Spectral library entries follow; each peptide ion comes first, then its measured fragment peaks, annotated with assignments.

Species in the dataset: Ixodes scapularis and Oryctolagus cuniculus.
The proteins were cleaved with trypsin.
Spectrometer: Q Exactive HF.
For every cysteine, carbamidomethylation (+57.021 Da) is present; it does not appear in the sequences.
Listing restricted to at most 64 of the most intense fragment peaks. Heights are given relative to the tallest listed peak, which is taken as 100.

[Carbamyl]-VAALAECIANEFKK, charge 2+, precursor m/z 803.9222
115.088 (13) a1
120.082 (12) immonium F
122.082 (66)
124.996 (2)
129.096 (2)
129.104 (15) y1-H2O
130.087 (3) y1-NH3
133.087 (4)
136.077 (5)
143.083 (25) b1
149.046 (2)
157.134 (21) int AL-CO
167.057 (3)
169.897 (2)
171.114 (3)
175.121 (2)
185.130 (16) int AL
187.146 (2)
187.185 (2)
190.121 (2)
197.128 (2)
214.120 (95) b2
215.104 (3)
239.097 (4)
242.152 (6)
252.970 (2)
256.168 (4) int AAL
275.210 (3) y2
278.962 (2)
285.158 (100) b3
299.063 (32)
301.062 (19)
308.091 (4)
355.075 (4)
357.071 (3)
359.030 (11)
361.028 (11)
398.242 (41) b4
417.040 (4)
422.280 (6) y3
456.248 (3)
469.280 (14) b5
551.321 (4) y4
553.893 (3)
562.894 (11)
584.687 (3)
605.299 (10) y10^2
661.848 (3) y11^2
662.348 (4) y11^2 13C
665.365 (16) y5
697.349 (3)
732.881 (4) y13^2
733.388 (4) y13^2 13C
736.405 (19) y6
782.410 (3)
849.495 (6) y7
1009.528 (27) y8
1138.562 (25) y9
1140.587 (6)
1209.604 (44) y10
1243.985 (5)
1294.660 (4)
1322.692 (10) y11
Match confidence: fairly confident, 90%